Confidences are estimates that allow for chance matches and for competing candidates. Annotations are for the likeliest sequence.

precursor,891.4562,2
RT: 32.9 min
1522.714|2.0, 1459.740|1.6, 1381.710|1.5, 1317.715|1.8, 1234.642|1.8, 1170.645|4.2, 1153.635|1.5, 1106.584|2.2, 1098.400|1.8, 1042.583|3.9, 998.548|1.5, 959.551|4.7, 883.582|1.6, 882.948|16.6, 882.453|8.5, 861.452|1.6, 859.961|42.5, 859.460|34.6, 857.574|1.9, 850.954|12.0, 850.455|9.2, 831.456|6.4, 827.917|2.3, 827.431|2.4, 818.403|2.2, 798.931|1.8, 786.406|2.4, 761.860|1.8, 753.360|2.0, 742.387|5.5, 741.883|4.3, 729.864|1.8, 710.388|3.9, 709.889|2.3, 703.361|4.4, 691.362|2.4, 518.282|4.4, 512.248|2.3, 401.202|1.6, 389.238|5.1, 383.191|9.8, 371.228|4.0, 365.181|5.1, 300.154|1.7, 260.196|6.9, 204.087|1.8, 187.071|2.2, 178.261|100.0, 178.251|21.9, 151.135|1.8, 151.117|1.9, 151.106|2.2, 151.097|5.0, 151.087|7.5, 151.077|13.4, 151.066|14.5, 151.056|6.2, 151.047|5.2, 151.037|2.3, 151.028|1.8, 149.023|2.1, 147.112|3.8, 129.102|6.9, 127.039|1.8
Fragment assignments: y1 at 147.11, y2 at 260.20, y3 at 389.24, y4 at 518.28, y6 at 703.36, y7 at 831.46, y8 at 959.55, y9 at 1106.58, y10 at 1234.64, y11 at 1381.71, y11^2 at 691.36, y12^2 at 741.88, b2 at 187.07, b3 at 300.15, b4 at 401.20, b13 at 1522.71, b13^2 at 761.86, b14^2 at 818.40, y1-H2O at 129.10, y3-H2O at 371.23, y9-CH4SO at 1042.58, y10-CH4SO at 1170.65, y11-CH4SO at 1317.72, b4-H2O at 383.19, precursor-CH4SO^2 at 859.46, precursor-H2O^2 at 882.45, precursor-NH3^2 at 882.95, y12^2 M+1 at 742.39, precursor-CH4SO^2 M+1 at 859.96
Proposed sequence: EGLTFQM[Oxidation]KKNAEELK
Conf.: 0.99
Mods: oxidation on M7 | Molecular formula: C77H128N20O26S | Calculated mass: 1780.9029 Da | Precursor mass error: -2.9 ppm | Bonds covered: 12 of 14 | Protein: Apolipoprotein A-IV (APOA4, P06727)

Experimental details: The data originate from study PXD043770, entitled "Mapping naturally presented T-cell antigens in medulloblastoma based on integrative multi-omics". The sample material stems from Homo sapiens. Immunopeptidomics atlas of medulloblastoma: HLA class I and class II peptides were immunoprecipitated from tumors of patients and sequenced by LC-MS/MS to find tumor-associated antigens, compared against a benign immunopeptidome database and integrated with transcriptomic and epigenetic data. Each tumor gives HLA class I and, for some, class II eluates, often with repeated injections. Conditions of this sample: material: brain tumor tissue; clinical group: medulloblastoma; extract: HLA class II immunoprecipitation (Tü39 and L243). There was no protease digestion in this experiment. Mass spectrometer: Orbitrap Fusion Lumos. Fragmentation method: HCD.